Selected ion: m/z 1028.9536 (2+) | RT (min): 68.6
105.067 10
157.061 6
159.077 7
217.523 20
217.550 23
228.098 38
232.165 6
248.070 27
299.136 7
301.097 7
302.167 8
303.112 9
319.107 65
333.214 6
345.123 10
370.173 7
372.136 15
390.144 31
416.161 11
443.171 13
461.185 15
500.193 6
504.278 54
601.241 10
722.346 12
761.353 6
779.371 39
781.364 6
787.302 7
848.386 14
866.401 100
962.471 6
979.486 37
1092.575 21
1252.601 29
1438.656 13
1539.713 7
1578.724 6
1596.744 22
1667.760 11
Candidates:
1. SC[Carbamidomethyl]AAAGTEC[Carbamidomethyl]LISGWGNTKSS | 90%
Calculated mass: 2055.8990 Da; Precursor mass error: -3.1 ppm; Source protein: Trypsin (P00761)
Annotated peaks:
  248.070 b(2)+
  301.097 b(3)-H2O+
  303.112 internal C[Carbamidomethyl]AA
  319.107 b(3)+
  372.136 b(4)-H2O+
  390.144 b(4)+
  443.171 b(5)-H2O+
  461.185 b(5)+
  500.193 b(6)-H2O+
  601.241 b(7)-H2O+
  761.353 y(7)-H2O+
  779.371 y(7)+
  1438.656 y(13)+
  1539.713 y(14)+
  1578.724 y(15)-H2O+
  1596.744 y(15)+
  1667.760 y(16)+

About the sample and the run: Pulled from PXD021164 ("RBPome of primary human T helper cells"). The analysed material came from Homo sapiens. Recorded for this sample: material: CD4+ T helper cells (TH0 culture); treatment: UV crosslinking; extract: oligo-dT RNA interactome capture eluate, RNase treated. Peptides were generated by digestion with trypsin. Instrument: Q Exactive HF, HCD.